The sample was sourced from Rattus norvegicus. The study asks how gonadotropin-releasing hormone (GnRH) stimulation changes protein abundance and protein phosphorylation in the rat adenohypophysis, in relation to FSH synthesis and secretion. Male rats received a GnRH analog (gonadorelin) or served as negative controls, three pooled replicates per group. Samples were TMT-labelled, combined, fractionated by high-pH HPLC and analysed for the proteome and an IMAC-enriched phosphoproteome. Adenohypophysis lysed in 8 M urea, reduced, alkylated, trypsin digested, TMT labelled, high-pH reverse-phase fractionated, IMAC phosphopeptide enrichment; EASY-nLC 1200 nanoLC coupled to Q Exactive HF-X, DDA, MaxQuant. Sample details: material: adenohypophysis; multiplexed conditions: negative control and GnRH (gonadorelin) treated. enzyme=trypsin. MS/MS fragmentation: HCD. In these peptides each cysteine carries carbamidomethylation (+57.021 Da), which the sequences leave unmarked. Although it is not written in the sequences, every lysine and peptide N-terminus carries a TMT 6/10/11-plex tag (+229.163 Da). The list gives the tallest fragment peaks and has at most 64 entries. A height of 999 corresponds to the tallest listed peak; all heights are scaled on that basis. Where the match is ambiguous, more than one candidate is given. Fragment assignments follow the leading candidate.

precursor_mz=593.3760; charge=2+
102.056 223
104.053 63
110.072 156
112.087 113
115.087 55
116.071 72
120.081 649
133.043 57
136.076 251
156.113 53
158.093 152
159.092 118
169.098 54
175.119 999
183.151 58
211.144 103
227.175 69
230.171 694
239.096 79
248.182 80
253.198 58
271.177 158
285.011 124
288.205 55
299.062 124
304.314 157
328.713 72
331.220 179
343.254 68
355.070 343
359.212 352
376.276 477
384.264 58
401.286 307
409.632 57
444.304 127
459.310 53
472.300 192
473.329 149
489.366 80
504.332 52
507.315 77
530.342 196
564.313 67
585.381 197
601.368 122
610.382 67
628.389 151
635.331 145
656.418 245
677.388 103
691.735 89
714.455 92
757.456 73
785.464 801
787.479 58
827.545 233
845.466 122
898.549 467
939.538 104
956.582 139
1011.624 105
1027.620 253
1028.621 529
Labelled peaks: 102.06 imm. E, 112.09 imm. R-NH3, 158.09 y1-NH3, 175.12 y1, 227.18 internal LL, 230.17 intact tag, 271.18 y2-NH3, 288.21 y2, 331.22 a1, 359.21 b1, 384.26 y3-NH3, 401.29 y3, 444.30 a2, 472.30 b2, 585.38 b3, 601.37 y5, 656.42 b4, 714.46 y6, 785.46 b5, 827.55 y7, 898.55 b6, 1011.62 b7
Sequence: ELLAELLR
Conf.: very high, 99%
Lower-ranked matches: none close
Modifications: only the fixed ones; Elemental formula: C51[13C]4H97N12[15N]O15; Error: +3.6 ppm; Matched intensity: 50%; Bond coverage: 7 of 7; From protein: FAST kinase domain-containing protein 4 (Tbrg4, Q5M9G9); Position in protein: 200-207; Species: Rattus norvegicus; Observed mass: 1184.737 Da